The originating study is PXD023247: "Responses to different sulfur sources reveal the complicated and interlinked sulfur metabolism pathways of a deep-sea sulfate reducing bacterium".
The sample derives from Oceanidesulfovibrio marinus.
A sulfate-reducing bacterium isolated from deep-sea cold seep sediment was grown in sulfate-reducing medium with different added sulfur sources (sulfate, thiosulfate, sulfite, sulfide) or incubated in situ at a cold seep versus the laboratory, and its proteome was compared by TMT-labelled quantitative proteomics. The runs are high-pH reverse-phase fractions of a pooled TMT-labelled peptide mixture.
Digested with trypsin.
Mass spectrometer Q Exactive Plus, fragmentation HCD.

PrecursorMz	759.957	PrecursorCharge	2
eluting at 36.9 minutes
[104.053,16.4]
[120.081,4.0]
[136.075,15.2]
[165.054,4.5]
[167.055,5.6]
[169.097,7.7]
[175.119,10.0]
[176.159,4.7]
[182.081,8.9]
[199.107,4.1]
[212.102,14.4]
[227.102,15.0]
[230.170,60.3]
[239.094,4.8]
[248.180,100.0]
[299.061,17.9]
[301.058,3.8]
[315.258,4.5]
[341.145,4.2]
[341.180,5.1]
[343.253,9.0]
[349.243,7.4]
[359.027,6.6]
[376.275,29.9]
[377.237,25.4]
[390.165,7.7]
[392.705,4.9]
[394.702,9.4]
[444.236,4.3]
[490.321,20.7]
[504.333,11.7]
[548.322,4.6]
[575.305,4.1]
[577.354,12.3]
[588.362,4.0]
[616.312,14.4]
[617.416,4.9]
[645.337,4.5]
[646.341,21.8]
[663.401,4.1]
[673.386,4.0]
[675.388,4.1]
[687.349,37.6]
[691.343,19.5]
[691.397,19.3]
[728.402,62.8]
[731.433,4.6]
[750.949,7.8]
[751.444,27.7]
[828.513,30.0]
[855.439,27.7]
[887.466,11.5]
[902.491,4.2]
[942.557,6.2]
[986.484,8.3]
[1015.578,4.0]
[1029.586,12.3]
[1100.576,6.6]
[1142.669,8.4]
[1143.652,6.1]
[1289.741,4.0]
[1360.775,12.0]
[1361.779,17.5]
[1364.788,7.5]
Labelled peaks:
y1 +K[TMT6plex] 376.275
y2 +Q 504.333
y3 +L 617.416
y5 +PN 828.513
y6 +N 942.557
y7 +S 1029.586
y8 +L 1142.669
b1 +[TMT6plex]-F 377.237
b2 +L 490.321
b3 +S 577.354
b4 +N 691.397
b6 +PN 902.491
b7 +L 1015.578
b4-H2O 673.386
a1 349.243
a4 663.401
precursor-H2O^2+ 750.949
precursor-NH3^2+ 751.444
F immonium 120.081
tag ion 230.170
Possible sequences:
1) [TMT6plex]-FLSNPNLQK[TMT6plex]	99%
Mods: a TMT 6/10/11-plex tag on the N-terminus and a TMT 6/10/11-plex tag on K9; Molecular formula: C64[13C]8H117N15[15N]2O18; Bonds covered: 7 of 8; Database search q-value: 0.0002; Protein match: MCE family protein (DQK91_08325, A0A6P1ZIE9); Observed mass: 1517.899 Da